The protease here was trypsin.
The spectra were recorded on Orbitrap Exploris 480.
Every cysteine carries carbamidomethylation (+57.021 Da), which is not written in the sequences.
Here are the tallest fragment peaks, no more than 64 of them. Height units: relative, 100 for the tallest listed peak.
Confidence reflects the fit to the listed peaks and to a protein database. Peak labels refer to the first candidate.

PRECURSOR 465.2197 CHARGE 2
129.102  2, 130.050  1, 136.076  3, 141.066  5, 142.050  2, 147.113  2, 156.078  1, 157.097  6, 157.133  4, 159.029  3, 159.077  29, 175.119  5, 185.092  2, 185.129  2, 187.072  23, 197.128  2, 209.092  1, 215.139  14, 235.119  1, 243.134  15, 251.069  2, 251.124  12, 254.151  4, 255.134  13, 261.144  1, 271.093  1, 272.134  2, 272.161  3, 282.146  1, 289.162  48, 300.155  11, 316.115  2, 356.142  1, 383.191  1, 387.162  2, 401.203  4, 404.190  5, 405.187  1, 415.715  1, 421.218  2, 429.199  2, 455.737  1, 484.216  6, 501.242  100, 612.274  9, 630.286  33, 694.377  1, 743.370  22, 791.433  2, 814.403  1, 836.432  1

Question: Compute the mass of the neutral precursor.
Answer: That works out to 928.425 Da: (m/z − 1.00728) × 2.

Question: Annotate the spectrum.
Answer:
175.12 y(1)+ +R
289.16 y(2)+ +N
404.19 y(3)+ +D
501.24 y(4)+ +P
251.12 y(4)++
630.29 y(5)+ +E
743.37 y(6)+ +L
814.40 y(7)+ +A
187.07 b(2)+ +DA
300.16 b(3)+ +L
429.20 b(4)+ +E
272.13 y(2)-NH3+
387.16 y(3)-NH3+
484.22 y(4)-NH3+
612.27 y(5)-H2O+
282.15 b(3)-H2O+
159.08 a(2)+
272.16 a(3)+
401.20 a(4)+
157.13 internal-AL-CO
185.13 internal-AL
215.14 internal-LE-CO
243.13 internal-LE

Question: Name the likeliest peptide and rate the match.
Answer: DALEPDNR 99%

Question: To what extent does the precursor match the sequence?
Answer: Computed m/z 465.2198, giving -0.2 ppm error.

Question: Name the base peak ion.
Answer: Identity of m/z 501.242: y(4)+ - the last 4 residues (PDNR), charge 1+.

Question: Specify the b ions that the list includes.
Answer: b2, b3 and b4.